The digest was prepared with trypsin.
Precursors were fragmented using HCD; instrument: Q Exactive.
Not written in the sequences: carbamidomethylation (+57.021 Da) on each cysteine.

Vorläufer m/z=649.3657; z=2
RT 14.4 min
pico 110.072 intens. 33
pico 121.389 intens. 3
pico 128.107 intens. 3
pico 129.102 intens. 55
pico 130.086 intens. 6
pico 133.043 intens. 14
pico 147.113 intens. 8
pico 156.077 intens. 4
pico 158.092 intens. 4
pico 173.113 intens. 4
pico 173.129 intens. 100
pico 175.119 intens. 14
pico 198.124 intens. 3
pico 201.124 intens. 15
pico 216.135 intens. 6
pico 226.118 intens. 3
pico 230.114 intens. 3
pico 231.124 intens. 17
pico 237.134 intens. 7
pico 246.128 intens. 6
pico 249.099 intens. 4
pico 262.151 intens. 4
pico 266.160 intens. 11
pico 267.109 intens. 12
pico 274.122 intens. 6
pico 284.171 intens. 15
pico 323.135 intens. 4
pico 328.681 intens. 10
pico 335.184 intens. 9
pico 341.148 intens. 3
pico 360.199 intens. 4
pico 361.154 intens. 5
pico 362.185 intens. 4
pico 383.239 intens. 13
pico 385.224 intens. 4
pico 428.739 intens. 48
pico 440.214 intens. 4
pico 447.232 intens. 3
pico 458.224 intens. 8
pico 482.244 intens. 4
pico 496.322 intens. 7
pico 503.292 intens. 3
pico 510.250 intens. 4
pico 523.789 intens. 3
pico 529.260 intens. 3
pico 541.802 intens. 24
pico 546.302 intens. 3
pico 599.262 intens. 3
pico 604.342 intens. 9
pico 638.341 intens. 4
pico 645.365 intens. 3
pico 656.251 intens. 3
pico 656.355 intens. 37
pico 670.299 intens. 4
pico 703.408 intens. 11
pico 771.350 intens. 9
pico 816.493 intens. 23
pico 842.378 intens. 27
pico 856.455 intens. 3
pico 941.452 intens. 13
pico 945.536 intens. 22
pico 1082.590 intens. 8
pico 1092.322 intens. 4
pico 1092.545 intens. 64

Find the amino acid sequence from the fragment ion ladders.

Precursor m/z = 649.3657, charge = 2+, neutral mass = 1296.717 Da.

y-ion series, C-terminus onward, starting at 19.018 (water plus a proton):
y1 175.119: +156.101 = R
y2 262.151: +87.032 = S
y4 503.292: +241.141 = a gap that could be L/I + Q
y5 604.342: +101.050 = T
y6 703.408: +99.066 = V
y7 816.493: +113.085 = L/I
y8 945.536: +129.043 = E
y9 1082.590: +137.054 = H
From the final y ion to the whole peptide (MH+): 215.13 = a gap that could be K + S

These steps get as far as <gap 215.13>HELVT<gap 241.141>SR, leaving the gaps open. Leu and Ile weigh the same, so both are written L.

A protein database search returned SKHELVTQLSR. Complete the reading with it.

SK accounts for the 215.13 gap (calc. 215.127).
QL accounts for the 241.141 gap (calc. 241.143).
Calculated mass 1296.715 Da; observed 1296.717 Da.

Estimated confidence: 98%
Interpreted peaks: 175.12 is y1 | 262.15 is y2 | 503.29 is y4 | 604.34 is y5 | 703.41 is y6 | 816.49 is y7 | 945.54 is y8 | 1082.59 is y9 | 541.80 is y9^2+ | 216.14 is b2 | 158.09 is y1-NH3 | 198.12 is b2-H2O | 335.18 is b3-H2O | 110.07 is immonium H
Probable co-eluting peptide: DDKVATATCYR (2+, m/z 650.30): 458.22 is b4 | 529.26 is b5 | 599.26 is y4 | 670.30 is y5 | 771.35 is y6 | 842.38 is y7 | 941.45 is y8